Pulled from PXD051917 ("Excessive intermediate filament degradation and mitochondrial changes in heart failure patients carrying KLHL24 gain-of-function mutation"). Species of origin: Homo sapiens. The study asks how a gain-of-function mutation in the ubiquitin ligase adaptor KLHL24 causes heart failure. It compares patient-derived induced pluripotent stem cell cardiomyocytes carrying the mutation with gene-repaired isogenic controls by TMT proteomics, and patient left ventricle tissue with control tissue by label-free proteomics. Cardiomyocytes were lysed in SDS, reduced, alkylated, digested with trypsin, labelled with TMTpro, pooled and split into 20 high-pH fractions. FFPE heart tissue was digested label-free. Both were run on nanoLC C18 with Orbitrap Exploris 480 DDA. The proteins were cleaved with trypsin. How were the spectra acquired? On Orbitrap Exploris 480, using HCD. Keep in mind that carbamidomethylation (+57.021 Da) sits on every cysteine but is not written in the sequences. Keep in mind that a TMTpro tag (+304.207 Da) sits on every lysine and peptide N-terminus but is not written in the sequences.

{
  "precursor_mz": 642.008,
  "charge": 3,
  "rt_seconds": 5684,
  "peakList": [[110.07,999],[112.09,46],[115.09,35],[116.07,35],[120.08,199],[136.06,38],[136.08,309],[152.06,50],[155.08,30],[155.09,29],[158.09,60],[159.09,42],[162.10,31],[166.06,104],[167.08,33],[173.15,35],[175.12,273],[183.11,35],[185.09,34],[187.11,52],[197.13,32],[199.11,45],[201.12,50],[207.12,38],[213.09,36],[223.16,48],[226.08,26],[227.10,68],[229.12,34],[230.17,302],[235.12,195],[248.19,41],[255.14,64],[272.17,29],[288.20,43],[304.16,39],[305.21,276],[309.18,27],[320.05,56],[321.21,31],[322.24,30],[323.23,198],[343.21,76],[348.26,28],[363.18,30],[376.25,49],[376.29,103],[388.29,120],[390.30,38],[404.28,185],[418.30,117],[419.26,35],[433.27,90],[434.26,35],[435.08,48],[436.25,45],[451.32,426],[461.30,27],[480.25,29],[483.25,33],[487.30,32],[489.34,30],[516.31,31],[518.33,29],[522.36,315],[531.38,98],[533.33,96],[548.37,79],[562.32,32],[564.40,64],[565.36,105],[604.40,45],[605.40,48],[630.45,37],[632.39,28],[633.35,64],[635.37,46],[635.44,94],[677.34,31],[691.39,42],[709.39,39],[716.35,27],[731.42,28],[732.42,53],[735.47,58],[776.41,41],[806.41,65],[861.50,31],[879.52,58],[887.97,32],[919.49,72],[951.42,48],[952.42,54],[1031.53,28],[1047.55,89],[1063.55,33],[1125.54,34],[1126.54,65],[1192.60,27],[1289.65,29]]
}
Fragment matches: y1 +R (175.12), y2 +L (288.20), y4 +QA (487.30), y7 +FNL (861.50), y9 +SD (1063.55), y10 +E (1192.60), y11 +P (1289.65), b1 +Q (433.27), b3 +TT (635.37), b4 +P (732.42), y1-NH3 (158.09), y8-NH3²⁺ (480.25), b2-H2O (516.31), R-NH3 immonium (112.09), F immonium (120.08), tag ion (305.21)
Candidate: QTTPESDFNLQALR (0.90)
PTMs: only the fixed ones
Formula: C77[13C]7H135N21[15N]2O28
Calculated monoisotopic mass: 1923.0022 Da
Protein match: HAUS augmin-like complex subunit 6 (HAUS6, Q7Z4H7)
Location: 821-834
Taxon: Homo sapiens